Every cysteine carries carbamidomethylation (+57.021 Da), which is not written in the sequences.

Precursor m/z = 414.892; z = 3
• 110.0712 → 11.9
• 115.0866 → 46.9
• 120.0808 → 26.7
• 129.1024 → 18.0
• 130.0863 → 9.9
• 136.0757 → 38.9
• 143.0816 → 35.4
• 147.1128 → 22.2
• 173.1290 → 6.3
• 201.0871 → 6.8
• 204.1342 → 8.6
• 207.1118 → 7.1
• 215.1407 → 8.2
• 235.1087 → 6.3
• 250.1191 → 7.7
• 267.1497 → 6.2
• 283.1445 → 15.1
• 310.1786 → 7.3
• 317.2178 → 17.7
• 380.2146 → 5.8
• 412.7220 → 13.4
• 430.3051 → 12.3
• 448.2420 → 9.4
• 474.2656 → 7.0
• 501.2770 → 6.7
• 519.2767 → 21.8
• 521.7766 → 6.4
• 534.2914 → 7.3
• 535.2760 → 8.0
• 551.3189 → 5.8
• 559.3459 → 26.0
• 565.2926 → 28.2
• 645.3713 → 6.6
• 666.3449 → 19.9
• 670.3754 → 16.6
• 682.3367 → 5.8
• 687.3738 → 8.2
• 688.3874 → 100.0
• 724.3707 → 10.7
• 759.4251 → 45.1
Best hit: ISFAHNVAAQGK
ID confidence: secure
Not ruled out: none close
PTMs: none | Elemental formula: C55H87N17O16 | Calculated mass: 1241.6517 Da | Intensity explained: 26% | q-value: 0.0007 | Measured neutral mass: 1241.654 Da | Order not shown by the fragments: N6-V7, A8-Q10
Assignments:
565.2926: y11++
120.0808: imm. F
147.1128: y1
129.1024: y1-H2O
412.7220: y8++
110.0712: imm. H
130.0863: y1-NH3
448.2420: y9++
204.1342: y2
687.3738: y7
474.2656: y5
521.7766: y10++
173.1290: a2

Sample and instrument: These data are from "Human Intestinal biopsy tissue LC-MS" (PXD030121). The sample analysed here came from Homo sapiens. The sample: material: colon biopsy tissue; clinical group: severe ulcerative colitis; treatment: none (no infliximab history). Proteolytic enzyme: trypsin. Tandem mass spectra were obtained on Orbitrap Exploris 480 by means of HCD fragmentation.